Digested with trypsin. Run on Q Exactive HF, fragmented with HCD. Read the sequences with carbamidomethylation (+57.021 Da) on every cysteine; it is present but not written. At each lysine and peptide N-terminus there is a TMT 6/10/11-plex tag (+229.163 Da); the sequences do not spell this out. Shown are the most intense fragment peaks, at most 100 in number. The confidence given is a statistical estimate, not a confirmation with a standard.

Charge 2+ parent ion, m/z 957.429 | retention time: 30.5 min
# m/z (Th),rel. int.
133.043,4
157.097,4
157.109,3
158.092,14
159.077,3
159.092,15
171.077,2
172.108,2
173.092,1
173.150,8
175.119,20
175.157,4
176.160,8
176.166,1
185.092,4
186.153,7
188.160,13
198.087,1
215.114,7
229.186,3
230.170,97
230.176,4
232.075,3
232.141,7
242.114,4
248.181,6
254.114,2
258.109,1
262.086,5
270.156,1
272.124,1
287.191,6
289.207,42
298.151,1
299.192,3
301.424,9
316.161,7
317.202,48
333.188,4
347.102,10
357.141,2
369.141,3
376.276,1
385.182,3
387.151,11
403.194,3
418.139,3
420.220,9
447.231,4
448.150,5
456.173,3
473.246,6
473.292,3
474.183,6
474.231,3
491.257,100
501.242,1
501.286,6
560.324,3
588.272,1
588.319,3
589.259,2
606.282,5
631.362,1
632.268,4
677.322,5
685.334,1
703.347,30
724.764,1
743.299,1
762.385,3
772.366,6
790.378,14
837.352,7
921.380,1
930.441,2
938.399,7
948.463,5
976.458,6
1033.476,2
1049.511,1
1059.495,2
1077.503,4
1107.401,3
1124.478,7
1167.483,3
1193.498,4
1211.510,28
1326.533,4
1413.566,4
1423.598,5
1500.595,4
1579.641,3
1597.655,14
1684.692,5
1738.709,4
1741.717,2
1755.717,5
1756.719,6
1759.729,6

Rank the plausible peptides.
{"SPSSDSWTCADASTGR": 0.99}

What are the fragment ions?
133.043	imm C(cam)
157.097	internal-PS-CO
157.109	y1-H2O
158.092	y1-NH3
159.077	internal-AS
159.092	imm W
175.119	y1
185.092	internal-PS
215.114	y2-NH3
230.170	whole tag
232.075	internal-CA
232.141	y2
254.114	internal-PSS-H2O
258.109	internal-ADA
262.086	internal-TC
272.124	internal-PSS
289.207	a1
316.161	y3-NH3
317.202	b1
333.188	y3
347.102	internal-CAD
387.151	internal-PSSD
403.194	y4-NH3
418.139	internal-CADA
420.220	y4
448.150	internal-TCAD
473.246	y5-H2O
473.292	a3
474.183	internal-PSSDS
474.231	y5-NH3
491.257	y5
501.286	b3
560.324	a4
588.272	y6-H2O
588.319	b4
589.259	y6-NH3
606.282	y6
677.322	y7
685.334	b5-H2O
703.347	b5
762.385	a6
772.366	b6-H2O
790.378	b6
837.352	y8
921.380	y9-NH3
938.399	y9
948.463	a7
976.458	b7
1049.511	a8
1059.495	b8-H2O
1077.503	b8
1124.478	y10
1193.498	y11-H2O
1211.510	y11
1326.533	y12
1413.566	y13
1423.598	b11
1500.595	y14
1579.641	y15-H2O
1597.655	y15

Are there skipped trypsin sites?
Count: 0.

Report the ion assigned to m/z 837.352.
m/z 837.352 is y8: the last 8 residues (CADASTGR), charge 1+.

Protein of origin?
ADP-ribosylation factor GTPase-activating protein 1 (Arfgap1, Q9EPJ9), residues 342 to 357.